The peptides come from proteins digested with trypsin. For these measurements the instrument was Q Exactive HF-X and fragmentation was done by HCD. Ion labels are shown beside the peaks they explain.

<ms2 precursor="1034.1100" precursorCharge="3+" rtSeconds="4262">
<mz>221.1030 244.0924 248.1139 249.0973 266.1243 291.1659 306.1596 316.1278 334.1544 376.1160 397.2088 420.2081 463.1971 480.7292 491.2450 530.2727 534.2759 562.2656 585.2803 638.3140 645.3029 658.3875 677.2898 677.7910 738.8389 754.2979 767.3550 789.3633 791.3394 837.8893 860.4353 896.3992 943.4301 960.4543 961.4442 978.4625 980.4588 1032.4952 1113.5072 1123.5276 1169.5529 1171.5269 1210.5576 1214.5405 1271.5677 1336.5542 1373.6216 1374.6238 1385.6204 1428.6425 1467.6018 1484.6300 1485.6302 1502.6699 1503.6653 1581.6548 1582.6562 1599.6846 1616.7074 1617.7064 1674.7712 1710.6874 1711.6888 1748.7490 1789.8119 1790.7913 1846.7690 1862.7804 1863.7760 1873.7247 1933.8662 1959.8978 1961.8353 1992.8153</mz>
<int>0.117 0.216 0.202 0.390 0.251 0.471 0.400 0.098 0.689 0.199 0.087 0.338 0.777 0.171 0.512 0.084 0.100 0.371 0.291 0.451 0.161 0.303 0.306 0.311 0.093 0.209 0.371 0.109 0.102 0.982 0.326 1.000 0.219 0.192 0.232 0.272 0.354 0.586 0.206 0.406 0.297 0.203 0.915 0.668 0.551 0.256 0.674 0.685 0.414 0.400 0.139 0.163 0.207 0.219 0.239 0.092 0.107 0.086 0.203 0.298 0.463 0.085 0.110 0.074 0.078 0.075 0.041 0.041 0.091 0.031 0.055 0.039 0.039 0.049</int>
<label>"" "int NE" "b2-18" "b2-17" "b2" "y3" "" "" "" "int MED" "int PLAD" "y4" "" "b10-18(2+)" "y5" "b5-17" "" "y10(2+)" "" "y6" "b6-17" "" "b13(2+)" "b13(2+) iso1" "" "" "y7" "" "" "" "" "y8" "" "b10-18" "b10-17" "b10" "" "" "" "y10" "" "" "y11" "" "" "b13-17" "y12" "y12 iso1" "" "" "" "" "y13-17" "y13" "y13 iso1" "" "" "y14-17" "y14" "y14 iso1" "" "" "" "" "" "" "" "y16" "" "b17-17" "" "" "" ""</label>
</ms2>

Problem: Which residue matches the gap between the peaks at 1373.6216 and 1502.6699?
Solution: The gap comes to 129.0483. The residue that fits is glutamate (E), residue mass 129.0426.

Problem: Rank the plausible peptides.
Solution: QHPLADGSATMEDMNEYSNIEEFAEGSK 0.99

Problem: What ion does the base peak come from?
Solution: At m/z 896.3992 the ion is y8, which denotes the last 8 residues (EEFAEGSK), charge 1+.

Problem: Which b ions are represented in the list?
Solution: b2, b10 and b13.

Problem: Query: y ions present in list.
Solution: y3, y4, y5, y6, y7, y8, y10, y11, y12, y13, y14 and y16.

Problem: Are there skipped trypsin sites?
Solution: No, none.